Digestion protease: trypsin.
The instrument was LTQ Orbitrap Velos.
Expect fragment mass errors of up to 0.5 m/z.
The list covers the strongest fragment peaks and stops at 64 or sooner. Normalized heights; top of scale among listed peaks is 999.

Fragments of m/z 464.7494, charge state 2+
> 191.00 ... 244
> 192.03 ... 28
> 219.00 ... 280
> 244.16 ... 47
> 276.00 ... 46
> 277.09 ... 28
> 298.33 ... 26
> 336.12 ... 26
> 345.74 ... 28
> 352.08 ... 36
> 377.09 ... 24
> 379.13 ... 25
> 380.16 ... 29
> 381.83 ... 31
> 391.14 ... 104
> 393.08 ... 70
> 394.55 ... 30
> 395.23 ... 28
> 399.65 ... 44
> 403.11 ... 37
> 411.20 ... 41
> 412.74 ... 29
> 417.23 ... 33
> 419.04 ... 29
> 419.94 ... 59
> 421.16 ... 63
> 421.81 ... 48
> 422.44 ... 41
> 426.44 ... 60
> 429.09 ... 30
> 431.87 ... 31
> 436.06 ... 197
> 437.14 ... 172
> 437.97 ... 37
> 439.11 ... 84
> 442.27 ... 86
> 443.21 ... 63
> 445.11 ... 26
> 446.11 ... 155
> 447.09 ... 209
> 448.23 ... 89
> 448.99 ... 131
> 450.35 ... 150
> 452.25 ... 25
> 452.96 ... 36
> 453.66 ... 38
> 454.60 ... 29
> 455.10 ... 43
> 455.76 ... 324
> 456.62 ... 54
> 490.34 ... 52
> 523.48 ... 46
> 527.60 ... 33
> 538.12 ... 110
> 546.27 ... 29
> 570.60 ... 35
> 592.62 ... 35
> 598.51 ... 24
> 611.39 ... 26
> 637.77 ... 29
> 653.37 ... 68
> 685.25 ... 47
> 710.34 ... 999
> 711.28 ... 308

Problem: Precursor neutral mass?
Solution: 927.484 Da. Working: subtract the proton mass 1.00728 from the m/z, then multiply by 2.

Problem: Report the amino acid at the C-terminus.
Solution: Residue: lysine (K).

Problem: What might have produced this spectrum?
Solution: AFGYVFPK
How sure: 99%

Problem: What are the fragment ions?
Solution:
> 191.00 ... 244 a2
> 192.03 ... 28 unknown
> 219.00 ... 280 b2
> 244.16 ... 47 y2
> 276.00 ... 46 b3
> 277.09 ... 28 unknown
> 298.33 ... 26 unknown
> 336.12 ... 26 unknown
> 345.74 ... 28 unknown
> 352.08 ... 36 unknown
> 377.09 ... 24 unknown
> 379.13 ... 25 unknown
> 380.16 ... 29 unknown
> 381.83 ... 31 unknown
> 391.14 ... 104 y3
> 393.08 ... 70 unknown
> 394.55 ... 30 unknown
> 395.23 ... 28 unknown
> 399.65 ... 44 unknown
> 403.11 ... 37 unknown
> 411.20 ... 41 unknown
> 412.74 ... 29 unknown
> 417.23 ... 33 unknown
> 419.04 ... 29 unknown
> 419.94 ... 59 unknown
> 421.16 ... 63 b4-18
> 421.81 ... 48 unknown
> 422.44 ... 41 unknown
> 426.44 ... 60 unknown
> 429.09 ... 30 unknown
> 431.87 ... 31 unknown
> 436.06 ... 197 unknown
> 437.14 ... 172 unknown
> 437.97 ... 37 unknown
> 439.11 ... 84 b4
> 442.27 ... 86 unknown
> 443.21 ... 63 unknown
> 445.11 ... 26 unknown
> 446.11 ... 155 unknown
> 447.09 ... 209 unknown
> 448.23 ... 89 unknown
> 448.99 ... 131 unknown
> 450.35 ... 150 unknown
> 452.25 ... 25 unknown
> 452.96 ... 36 unknown
> 453.66 ... 38 unknown
> 454.60 ... 29 unknown
> 455.10 ... 43 unknown
> 455.76 ... 324 precursor-18^2
> 456.62 ... 54 unknown
> 490.34 ... 52 unknown
> 523.48 ... 46 unknown
> 527.60 ... 33 unknown
> 538.12 ... 110 b5
> 546.27 ... 29 unknown
> 570.60 ... 35 unknown
> 592.62 ... 35 unknown
> 598.51 ... 24 unknown
> 611.39 ... 26 unknown
> 637.77 ... 29 unknown
> 653.37 ... 68 y5
> 685.25 ... 47 b6
> 710.34 ... 999 y6
> 711.28 ... 308 y6 isotope

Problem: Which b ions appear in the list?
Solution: b2, b3, b4, b5 and b6.

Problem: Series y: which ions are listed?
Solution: y2, y3, y5 and y6.

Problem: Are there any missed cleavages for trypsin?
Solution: Missed sites: 0.